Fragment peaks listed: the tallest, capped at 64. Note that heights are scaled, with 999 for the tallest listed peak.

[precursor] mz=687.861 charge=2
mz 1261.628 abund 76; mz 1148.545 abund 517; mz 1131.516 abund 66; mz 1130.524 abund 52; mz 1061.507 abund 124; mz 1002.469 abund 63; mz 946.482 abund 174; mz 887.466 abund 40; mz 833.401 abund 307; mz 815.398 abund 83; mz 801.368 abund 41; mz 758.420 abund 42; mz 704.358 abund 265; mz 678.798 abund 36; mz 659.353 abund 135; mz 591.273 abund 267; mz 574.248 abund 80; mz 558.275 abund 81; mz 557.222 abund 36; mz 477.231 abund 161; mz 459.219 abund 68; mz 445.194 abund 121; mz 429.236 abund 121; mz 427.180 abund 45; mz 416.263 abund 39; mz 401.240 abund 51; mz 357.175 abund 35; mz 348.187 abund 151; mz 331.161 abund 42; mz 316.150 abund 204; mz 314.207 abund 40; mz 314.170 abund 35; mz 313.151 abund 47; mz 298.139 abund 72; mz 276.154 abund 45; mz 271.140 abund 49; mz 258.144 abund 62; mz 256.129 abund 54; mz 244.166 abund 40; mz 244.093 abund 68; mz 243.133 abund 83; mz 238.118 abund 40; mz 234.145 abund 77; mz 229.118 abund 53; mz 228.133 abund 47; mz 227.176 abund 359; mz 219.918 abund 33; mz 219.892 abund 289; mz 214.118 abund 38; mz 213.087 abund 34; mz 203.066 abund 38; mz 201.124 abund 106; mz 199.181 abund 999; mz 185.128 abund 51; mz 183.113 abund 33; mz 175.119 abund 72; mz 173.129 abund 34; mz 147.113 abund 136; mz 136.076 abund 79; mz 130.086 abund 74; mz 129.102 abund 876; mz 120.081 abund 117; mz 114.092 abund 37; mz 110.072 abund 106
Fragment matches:
147.113: y1 +K
234.145: y2 +S
348.187: y3 +N
477.231: y4 +E
591.273: y5 +N
704.358: y6 +L
833.401: y7 +E
946.482: y8 +I
1061.507: y9 +D
1148.545: y10 +S
1261.628: y11 +L
227.176: b2 +IL
314.207: b3 +S
429.236: b4 +D
129.102: y1-H2O
130.086: y1-NH3
331.161: y3-NH3
459.219: y4-H2O
574.248: y5-NH3
815.398: y7-H2O
1130.524: y10-H2O
1131.516: y10-NH3
199.181: a2
401.240: a4
173.129: int. LS-CO
183.113: int. LS-H2O
201.124: int. LS
203.066: int. SD
228.133: int. LN
229.118: int. DI
243.133: int. IE
244.093: int. NE
298.139: int. LSD-H2O
316.150: int. LSD
357.175: int. ELN
445.194: int. SDIE
Candidates, best first:
#1 ILSDIELNENSK, probability 99%
Mods: none; Molecular formula: C58H99N15O23; Monoisotopic mass: 1373.7038 Da; Matched intensity: 77%; Bonds covered: 11 of 11; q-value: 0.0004; Neutral mass: 1373.707 Da; Order taken from the database: none

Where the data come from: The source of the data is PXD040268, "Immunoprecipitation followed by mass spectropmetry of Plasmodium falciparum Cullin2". This one is from Plasmodium falciparum 3D7. Saponin-isolated parasites lysed in NP-40 buffer, anti-HA immunoprecipitation with protein A/G beads, SDS elution, in-gel stacking, trypsin digestion; LC-MS/MS on Q Exactive HF with HCD fragmentation. Recorded for this sample: material: asexual blood-stage parasites (saponin-isolated); extract: anti-HA immunoprecipitate. The protease here was trypsin. Spectra were recorded on Q Exactive HF using HCD fragmentation.